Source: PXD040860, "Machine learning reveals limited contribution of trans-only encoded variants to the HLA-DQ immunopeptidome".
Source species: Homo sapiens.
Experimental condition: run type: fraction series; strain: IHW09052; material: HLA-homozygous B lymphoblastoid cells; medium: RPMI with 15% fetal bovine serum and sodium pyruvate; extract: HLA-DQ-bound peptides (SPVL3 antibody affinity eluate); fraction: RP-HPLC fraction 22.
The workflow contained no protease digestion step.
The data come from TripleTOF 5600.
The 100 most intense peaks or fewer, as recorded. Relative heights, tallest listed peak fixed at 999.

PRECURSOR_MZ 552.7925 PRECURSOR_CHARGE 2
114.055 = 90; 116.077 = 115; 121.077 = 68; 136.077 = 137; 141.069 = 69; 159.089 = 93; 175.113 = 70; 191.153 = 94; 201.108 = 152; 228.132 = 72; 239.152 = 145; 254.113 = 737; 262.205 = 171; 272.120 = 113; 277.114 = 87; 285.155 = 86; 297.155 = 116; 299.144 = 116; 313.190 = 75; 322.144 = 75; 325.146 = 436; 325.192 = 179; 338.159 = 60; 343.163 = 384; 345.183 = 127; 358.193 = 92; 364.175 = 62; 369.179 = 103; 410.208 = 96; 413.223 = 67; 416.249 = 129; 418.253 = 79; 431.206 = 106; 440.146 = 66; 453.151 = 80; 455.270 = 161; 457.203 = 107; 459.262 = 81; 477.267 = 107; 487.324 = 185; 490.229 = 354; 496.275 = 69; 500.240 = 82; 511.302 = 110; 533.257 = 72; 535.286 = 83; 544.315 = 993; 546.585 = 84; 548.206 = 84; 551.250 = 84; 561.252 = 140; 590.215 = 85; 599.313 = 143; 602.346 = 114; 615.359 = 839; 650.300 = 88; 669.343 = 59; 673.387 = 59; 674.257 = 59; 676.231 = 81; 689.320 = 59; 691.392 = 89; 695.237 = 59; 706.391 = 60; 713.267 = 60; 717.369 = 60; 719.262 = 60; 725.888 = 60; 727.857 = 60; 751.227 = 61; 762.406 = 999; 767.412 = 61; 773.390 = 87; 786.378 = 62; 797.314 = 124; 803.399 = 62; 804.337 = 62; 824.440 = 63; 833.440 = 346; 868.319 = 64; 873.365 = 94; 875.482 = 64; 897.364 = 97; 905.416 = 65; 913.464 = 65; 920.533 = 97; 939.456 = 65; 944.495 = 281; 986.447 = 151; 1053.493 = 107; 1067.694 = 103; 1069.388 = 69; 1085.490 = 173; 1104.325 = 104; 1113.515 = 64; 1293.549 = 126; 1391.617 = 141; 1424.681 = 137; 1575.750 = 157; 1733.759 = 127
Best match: (+42.01)-AASAFAGAVRAA
Probability: 99%
PTMs: acetylation on the N-terminus
Formula: C48H77N15O15
Monoisotopic mass: 1103.5724 Da
Explained intensity: 32%
Bond coverage: 7 of 11
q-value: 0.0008
Protein match: Large ribosomal subunit protein bL35m (MRPL35, Q9NZE8)
Taxon: Homo sapiens
Stretches of unproven order: A2-S3, G7-A8, V9-R10
Fragment assignments: b1 114.06, internal-GAV 228.13, b3-H2O 254.11, b3 272.12, b4-H2O 325.15, b4 343.16, b5 490.23, y11++ 496.28, y6 544.32, y7 615.36, b8 689.32, b10 944.50